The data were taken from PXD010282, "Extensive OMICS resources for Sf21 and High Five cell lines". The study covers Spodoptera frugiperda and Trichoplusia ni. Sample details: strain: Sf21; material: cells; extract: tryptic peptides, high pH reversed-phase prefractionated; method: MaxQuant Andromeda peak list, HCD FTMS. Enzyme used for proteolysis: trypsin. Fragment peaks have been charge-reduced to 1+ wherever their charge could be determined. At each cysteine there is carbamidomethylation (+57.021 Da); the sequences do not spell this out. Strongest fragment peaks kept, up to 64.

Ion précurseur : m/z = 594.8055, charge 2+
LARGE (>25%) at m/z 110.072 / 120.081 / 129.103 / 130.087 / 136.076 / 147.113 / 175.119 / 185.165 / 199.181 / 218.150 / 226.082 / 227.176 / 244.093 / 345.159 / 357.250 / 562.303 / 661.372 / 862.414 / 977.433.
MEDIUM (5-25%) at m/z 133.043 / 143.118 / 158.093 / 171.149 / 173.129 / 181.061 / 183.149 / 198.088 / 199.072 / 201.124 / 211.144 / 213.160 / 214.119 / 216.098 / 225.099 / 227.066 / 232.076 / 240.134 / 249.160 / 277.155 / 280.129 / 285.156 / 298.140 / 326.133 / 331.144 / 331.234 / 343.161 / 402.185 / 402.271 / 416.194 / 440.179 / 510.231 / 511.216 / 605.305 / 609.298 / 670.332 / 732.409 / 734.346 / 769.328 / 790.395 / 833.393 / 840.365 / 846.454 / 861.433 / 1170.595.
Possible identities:
1) QDVNAVCALAK [confident]
Mods: only the fixed ones; Monoisotopic mass: 1187.5969 Da; Cleavages seen: 9 of 10; Measured neutral mass: 1187.596 Da
Annotated peaks: 147.113 (y1) | 218.150 (y2) | 331.234 (y3) | 402.271 (y4) | 562.303 (y5) | 661.372 (y6) | 732.409 (y7) | 846.454 (y8) | 244.093 (b2) | 343.161 (b3) | 129.103 (y1-18) | 130.087 (y1-17) | 201.124 (y2-17) | 226.082 (b2-18) | 227.066 (b2-17) | 326.133 (b3-17) | 440.179 (b4-17) | 510.231 (b5-18) | 511.216 (b5-17) | 609.298 (b6-18) | 769.328 (b7-18) | 840.365 (b8-18) | 216.098 (a2) | 285.156 (VNA internal) | 331.144 (AVC internal) | 345.159 (CAL internal) | 416.194 (CALA internal) | 133.043 (imm C(cam))